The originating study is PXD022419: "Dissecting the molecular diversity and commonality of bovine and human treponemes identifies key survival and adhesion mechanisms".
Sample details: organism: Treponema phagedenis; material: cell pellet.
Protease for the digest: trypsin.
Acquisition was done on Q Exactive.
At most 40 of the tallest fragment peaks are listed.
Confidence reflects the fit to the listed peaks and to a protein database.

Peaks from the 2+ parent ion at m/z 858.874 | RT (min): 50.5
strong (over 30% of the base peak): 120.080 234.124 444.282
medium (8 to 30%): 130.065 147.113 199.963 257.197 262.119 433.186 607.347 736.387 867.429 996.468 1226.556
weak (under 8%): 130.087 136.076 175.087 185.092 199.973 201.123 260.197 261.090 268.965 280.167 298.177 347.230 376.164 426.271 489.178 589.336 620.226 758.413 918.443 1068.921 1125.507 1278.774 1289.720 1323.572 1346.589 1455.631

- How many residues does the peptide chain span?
  It contains 14 residues.

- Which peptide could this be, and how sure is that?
  - NFNDTEEMEYPSLK (confidence 0.99)

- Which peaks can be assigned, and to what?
  y(1)+ at 147.113, y(2)+ at 260.197, y(3)+ at 347.230, y(4)+ at 444.282, y(5)+ at 607.347, y(6)+ at 736.387, y(7)+ at 867.429, y(8)+ at 996.468, y(9)+ at 1125.507, y(10)+ at 1226.556, y(12)+ at 1455.631, b(2)+ at 262.119, b(3)+ at 376.164, y(1)-NH3+ at 130.087, y(4)-H2O+ at 426.271, y(5)-H2O+ at 589.336, y(11)-H2O+ at 1323.572, a(2)+ at 234.124, internal-PS at 185.092, internal-SL at 201.123, internal-EM at 261.090, internal-PSL-H2O at 280.167, internal-PSL at 298.177, imm. F at 120.080, imm. Y at 136.076